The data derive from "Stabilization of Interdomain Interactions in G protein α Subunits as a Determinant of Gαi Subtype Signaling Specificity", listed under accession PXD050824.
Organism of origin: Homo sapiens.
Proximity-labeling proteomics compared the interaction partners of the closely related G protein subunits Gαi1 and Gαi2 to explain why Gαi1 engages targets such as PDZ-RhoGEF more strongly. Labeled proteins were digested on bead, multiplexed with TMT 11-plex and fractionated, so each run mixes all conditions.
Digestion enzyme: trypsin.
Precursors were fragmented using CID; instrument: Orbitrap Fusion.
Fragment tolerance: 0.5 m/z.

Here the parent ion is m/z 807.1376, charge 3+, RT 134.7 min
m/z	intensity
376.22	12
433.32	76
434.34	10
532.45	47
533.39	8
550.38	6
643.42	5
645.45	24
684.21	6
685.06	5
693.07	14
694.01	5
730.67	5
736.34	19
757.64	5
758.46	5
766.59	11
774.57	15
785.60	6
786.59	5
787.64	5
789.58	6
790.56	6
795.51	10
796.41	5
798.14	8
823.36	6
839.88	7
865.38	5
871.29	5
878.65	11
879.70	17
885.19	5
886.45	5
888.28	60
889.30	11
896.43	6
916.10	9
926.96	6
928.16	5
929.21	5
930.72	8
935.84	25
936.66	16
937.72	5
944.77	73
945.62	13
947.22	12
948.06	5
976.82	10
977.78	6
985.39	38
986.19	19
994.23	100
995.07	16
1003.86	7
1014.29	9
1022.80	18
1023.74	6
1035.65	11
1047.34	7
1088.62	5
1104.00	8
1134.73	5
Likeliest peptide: NVLSLTNK(+229.16)GEVFNELVGK(+229.16) 0.99
Molecular formula: C103[13C]8H185N25[15N]2O32 | Explained intensity: 60% | Cleavages seen: 12 of 17 | From protein: Integrin beta-1 (ITGB1, P05556) | Location: 221-238 | Taxon: Homo sapiens | Measured neutral mass: 2418.391 Da
Fragment assignments: b16(2+) (994.23), y2 (433.32), b15(2+) (944.77), b14(2+) (888.28), y3 (532.45), y4 (645.45), y16(3+) (736.34), b17(2+) (1022.80), y5 (774.57), b11(2+) (693.07), y13(2+) (947.22), y1 (376.22), y7 (1035.65), b12(2+) (766.59), y2+i (434.34), y16(2+) (1104.00), y3+i (533.39), y15(2+) (1047.34), y14(2+) (1003.86), y8 (1134.73), b10(2+) (643.42)